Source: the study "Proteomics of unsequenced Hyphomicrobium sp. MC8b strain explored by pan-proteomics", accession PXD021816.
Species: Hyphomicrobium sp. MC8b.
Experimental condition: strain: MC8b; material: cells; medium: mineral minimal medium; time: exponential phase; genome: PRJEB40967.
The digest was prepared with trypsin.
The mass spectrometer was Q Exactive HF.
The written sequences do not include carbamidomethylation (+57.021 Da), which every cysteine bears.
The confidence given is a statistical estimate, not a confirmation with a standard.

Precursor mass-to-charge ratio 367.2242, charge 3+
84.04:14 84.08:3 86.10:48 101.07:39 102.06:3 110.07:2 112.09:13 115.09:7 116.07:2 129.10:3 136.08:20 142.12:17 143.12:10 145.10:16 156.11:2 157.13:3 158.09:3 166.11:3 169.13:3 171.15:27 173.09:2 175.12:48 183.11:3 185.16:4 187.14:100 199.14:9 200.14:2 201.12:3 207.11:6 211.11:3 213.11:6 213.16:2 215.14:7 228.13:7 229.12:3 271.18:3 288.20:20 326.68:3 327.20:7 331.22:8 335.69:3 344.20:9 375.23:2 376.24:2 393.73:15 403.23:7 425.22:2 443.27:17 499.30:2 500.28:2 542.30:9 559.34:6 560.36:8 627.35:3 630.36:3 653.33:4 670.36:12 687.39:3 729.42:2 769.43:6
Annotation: 187.14 (a2) | 86.10 (imm L/I) | 175.12 (y1) | 101.07 (imm Q) | 171.15 (internal VV-CO) | 443.27 (y7²⁺) | 393.73 (y6²⁺) | 84.04 (imm E-H2O) | 112.09 (imm R-NH3) | 670.36 (y5-NH3) | 542.30 (y4-NH3) | 344.20 (y5²⁺) | 199.14 (internal VV) | 331.22 (y2) | 228.13 (internal VQ) | 327.20 (internal VVQ) | 215.14 (b2) | 769.43 (y6-NH3) | 559.34 (y4) | 185.16 (internal IV-CO) | 158.09 (y1-NH3) | 166.11 (y2²⁺) | 335.69 (y5-NH3²⁺) | 201.12 (internal VE-CO) | 687.39 (y5) | 211.11 (internal VE-H2O) | 102.06 (imm E) | 229.12 (internal VE) | 213.16 (internal IV) | 200.14 (internal VQ-CO)
Peptide call: TIVVQVERR
Estimated probability: 99%
Other contenders: none in contention
Intensity explained: 72%
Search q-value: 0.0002
Observed mass: 1098.651 Da
Order not fixed by the main ion series: T1-I2, V6-E7